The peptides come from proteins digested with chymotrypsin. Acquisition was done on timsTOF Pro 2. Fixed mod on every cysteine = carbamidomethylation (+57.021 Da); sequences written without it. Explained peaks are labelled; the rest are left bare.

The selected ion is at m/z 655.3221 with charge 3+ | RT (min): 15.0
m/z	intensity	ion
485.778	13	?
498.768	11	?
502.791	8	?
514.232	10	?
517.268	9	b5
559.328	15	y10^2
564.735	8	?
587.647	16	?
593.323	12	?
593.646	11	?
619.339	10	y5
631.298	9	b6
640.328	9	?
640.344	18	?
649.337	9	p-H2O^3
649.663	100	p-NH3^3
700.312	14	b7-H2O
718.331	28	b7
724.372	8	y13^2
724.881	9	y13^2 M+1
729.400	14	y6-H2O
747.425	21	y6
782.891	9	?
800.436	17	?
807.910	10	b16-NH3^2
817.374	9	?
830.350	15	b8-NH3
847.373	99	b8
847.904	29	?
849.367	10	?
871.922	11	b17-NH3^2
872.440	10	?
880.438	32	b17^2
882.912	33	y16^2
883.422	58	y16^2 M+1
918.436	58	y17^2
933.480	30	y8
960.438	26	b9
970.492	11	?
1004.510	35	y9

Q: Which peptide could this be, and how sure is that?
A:
1) KAAMDNSEIAGEKKSAQW (0.99)